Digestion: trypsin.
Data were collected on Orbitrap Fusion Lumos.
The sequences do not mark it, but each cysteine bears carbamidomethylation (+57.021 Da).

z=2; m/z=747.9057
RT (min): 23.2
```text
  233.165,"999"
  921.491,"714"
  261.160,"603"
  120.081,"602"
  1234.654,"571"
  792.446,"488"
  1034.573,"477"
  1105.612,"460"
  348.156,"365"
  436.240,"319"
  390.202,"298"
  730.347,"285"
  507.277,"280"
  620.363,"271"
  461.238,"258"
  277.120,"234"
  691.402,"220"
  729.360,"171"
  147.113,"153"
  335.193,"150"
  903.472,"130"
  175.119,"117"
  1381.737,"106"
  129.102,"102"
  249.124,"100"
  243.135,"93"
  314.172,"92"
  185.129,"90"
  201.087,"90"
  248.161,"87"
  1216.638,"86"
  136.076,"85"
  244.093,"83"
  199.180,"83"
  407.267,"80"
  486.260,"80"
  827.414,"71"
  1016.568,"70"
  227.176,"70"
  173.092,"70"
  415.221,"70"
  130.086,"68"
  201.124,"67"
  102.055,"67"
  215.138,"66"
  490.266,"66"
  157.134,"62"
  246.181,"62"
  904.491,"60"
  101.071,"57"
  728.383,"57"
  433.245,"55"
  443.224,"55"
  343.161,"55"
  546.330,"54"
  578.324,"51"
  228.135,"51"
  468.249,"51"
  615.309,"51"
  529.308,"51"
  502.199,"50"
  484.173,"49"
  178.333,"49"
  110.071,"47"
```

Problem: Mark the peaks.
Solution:
y1 +K	147.113
y2 +T	248.161
y3 +S	335.193
y4 +T	436.240
y5 +A	507.277
y6 +L	620.363
y7 +A	691.402
y8 +T	792.446
y9 +E	921.491
y10 +L	1034.573
y11 +A	1105.612
y12 +E	1234.654
b2 +IF	261.160
b3 +E	390.202
b4 +A	461.238
y1-H2O	129.102
y1-NH3	130.086
y9-H2O	903.472
y10-H2O	1016.568
y12-H2O	1216.638
a2	233.165
a4	433.245
int(AL-CO)	157.134
int(TA)	173.092
int(AL)	185.129
int(EA)	201.087
int(LE-CO)	215.138
int(LE)	243.135
int(FE-CO)	249.124
int(FE)	277.120
int(EAL)	314.172
int(FEA)	348.156
int(ALET)	415.221
E immonium	102.055
F immonium	120.081

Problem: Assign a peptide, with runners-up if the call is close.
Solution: IFEALETALATSTK - confident, 99%